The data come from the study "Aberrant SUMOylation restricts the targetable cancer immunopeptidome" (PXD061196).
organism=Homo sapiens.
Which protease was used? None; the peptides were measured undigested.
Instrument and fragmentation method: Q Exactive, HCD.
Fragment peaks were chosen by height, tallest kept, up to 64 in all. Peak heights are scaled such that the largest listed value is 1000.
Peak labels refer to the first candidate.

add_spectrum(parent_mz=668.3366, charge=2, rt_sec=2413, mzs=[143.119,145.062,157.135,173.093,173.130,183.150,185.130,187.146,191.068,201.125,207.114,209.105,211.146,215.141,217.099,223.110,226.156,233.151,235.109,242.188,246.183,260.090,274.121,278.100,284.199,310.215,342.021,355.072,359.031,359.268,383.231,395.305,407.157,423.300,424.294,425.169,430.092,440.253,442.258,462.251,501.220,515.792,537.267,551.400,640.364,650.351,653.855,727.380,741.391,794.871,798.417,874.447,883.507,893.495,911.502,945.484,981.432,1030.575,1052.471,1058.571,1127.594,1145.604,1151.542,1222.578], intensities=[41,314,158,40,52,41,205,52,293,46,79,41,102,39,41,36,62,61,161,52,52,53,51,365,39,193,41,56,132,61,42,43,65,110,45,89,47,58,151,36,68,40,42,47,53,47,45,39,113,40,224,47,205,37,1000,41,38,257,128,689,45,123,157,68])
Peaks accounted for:
- y2 +GD, 191.068
- y3 +S, 278.100
- y4 +F, 425.169
- y9, 981.432
- y10 +A, 1052.471
- y11 +V, 1151.542
- y12 +A, 1222.578
- b2 +LA, 185.130
- b3 +V, 284.199
- b7, 741.391
- b8 +G, 798.417
- b9 +L, 911.502
- b10 +F, 1058.571
- b11 +S, 1145.604
- y3-H2O, 260.090
- y4-H2O, 407.157
- b9-H2O, 893.495
- b11-H2O, 1127.594
- a2, 157.135
- a9, 883.507
- a10, 1030.575
- SG internal, 145.062
- FS-CO internal, 207.114
- FS-H2O internal, 217.099
- FS internal, 235.109
Best hit: LAVARDDGLFSGD
Confidence in the match: 99%
Formula: C57H90N16O21 | Theoretical neutral mass: 1334.6466 Da | Intensity explained: 68% | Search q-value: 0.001 | Source protein: Transgelin-2 (TAGLN2, P37802) | Position in protein: 135-147 | Neutral mass: 1334.659 Da | Residues whose order the peaks leave open: R5-D7, G12-D13